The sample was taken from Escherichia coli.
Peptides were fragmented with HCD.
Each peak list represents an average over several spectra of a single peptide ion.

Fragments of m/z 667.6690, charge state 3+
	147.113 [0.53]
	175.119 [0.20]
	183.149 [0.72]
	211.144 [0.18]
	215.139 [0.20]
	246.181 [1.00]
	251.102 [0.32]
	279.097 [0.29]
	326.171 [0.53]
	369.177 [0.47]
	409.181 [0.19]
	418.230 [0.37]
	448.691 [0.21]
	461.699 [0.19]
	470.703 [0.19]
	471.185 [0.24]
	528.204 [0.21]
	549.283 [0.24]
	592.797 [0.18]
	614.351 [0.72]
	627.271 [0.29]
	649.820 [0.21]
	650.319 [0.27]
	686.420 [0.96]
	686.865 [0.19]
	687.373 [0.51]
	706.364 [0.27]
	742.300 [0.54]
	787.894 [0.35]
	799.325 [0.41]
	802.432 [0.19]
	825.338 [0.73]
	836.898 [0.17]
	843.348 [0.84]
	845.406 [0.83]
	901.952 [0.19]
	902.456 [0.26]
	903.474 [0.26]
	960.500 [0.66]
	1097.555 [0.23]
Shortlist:
* TPIDYLNSHGTSTPVGDVK [0.99]
Molecular formula: C87H137N23O31
Calculated monoisotopic mass: 1999.9851 Da
Matched intensity: 61%
Taxon: Escherichia coli
Residues the ladder does not order: T1-P2, S12-T13, P14-V15, G16-D17
Peak annotations: y2 = 246.181, y16++ = 845.406, y6 = 614.351, internal-PI-CO = 183.149, y10 = 960.500, internal-PID = 326.171, y1 = 147.113, internal-PVGD = 369.177, y4 = 418.230, y15++ = 787.894, internal-DY-CO = 251.102, internal-DY = 279.097, y13++ 13C = 650.319, y14++ = 706.364, y9 = 903.474, y17++ 13C = 902.456, y11++ = 549.283, y11 = 1097.555, y13++ = 649.820, y17++ = 901.952, y8 = 802.432, internal-PI = 211.144, y12++ = 592.797, y16-NH3++ = 836.898